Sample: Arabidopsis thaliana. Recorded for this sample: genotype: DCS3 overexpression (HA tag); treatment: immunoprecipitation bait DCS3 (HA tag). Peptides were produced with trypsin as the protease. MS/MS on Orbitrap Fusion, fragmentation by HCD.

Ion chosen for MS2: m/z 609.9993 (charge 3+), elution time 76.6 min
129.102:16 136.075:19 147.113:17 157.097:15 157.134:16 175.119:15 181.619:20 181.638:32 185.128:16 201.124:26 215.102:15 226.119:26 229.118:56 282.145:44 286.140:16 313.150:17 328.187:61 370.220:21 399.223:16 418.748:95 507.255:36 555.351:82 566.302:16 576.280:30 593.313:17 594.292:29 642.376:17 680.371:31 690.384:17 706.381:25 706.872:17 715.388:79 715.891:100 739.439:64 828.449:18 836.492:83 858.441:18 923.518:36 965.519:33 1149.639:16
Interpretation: LDVAPPSPQSPPSPPTLK (near certain, 99%)
Mass error: -1.0 ppm | Share of listed intensity explained: 79%
Matched peaks:
mz,ion
147.113,y1
555.351,y5
642.376,y6
739.439,y7
370.220,y7²⁺
836.492,y8
418.748,y8²⁺
923.518,y9
715.388,y14²⁺
229.118,b2
328.187,b3
399.223,b4
680.371,b7
129.102,y1-H2O
566.302,y11-NH3²⁺
706.381,y14-H2O²⁺
706.872,y14-NH3²⁺
201.124,a2
215.102,internal DV
226.119,internal PQ
282.145,internal PPS
286.140,internal DVA
313.150,internal SPQ
507.255,internal PPSPQ
594.292,internal PPSPQS
715.891,y14²⁺+i